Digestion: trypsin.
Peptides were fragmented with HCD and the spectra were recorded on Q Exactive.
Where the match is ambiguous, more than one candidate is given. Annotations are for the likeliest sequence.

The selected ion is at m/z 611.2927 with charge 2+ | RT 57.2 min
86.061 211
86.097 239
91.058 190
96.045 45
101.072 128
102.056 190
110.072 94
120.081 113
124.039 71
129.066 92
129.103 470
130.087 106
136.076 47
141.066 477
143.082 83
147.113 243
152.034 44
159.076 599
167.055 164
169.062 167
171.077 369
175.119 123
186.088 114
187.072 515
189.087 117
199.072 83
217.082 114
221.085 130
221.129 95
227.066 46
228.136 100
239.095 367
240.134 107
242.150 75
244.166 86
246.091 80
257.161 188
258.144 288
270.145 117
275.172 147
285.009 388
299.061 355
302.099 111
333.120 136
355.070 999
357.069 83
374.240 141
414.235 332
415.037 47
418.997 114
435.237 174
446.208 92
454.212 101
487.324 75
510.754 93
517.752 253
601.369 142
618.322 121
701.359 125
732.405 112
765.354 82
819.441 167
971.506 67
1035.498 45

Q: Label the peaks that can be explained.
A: {"147.11": "y1", "275.17": "y2", "374.24": "y3", "487.32": "y4", "601.37": "y5", "732.41": "y6", "819.44": "y7", "187.07": "b2", "302.10": "b3", "129.10": "y1-18", "130.09": "y1-17", "257.16": "y2-18", "258.14": "y2-17", "169.06": "b2-18", "159.08": "a2", "446.21": "internal SMNL", "86.10": "imm(L/I)", "101.07": "imm(Q)", "102.06": "imm(E)"}

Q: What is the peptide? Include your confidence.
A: GEDTSMNLVQK
Estimated confidence: 99%
Competing matches: none close

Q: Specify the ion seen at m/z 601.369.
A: The peak at m/z 601.369 is assigned to y5, which represents the last 5 residues (NLVQK), charge 1+.